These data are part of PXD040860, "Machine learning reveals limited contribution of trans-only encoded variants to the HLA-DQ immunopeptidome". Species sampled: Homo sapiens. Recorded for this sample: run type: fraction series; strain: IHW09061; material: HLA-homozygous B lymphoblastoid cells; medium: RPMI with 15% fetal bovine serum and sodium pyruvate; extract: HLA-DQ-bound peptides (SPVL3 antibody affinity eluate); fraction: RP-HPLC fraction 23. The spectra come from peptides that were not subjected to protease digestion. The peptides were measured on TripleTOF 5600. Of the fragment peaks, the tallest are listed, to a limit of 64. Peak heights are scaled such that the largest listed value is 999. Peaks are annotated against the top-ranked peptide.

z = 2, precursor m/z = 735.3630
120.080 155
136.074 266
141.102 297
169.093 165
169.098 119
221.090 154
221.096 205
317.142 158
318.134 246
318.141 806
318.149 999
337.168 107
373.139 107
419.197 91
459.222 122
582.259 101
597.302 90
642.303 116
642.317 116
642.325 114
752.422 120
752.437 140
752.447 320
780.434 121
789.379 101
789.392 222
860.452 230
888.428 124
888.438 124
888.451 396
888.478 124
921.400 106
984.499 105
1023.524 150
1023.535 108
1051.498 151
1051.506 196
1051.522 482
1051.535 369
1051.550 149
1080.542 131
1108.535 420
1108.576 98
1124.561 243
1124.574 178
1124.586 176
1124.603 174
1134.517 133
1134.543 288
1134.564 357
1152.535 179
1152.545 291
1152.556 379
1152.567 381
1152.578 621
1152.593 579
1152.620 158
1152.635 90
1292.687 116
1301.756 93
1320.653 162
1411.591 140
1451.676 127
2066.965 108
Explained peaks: 221.096 y2 +AM | 318.149 y3 +P | 419.197 y4 +T | 582.259 y5 +Y | 984.499 y8 +RFV | 642.325 y11++ +ADI | 373.139 b4 | 642.317 b6 +IR | 789.392 b7 +F | 888.451 b8 +V | 1051.522 b9 +Y | 1152.567 b10 +T | 1320.653 b12 +PA | 1080.542 y9-NH3 | 1134.564 b10-H2O | 1023.524 a9 | 1124.574 a10 | 120.080 imm F | 136.074 imm Y
Potential peptides:
#1 DAADIRFVYTPAM (prob. 0.99)
Modifications: none
Precursor mass error: +6.4 ppm
Matched intensity: 34%
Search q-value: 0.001
Protein match: Metalloproteinase inhibitor 1 (TIMP1, P01033)
Location: 77-89
Neutral mass: 1468.711 Da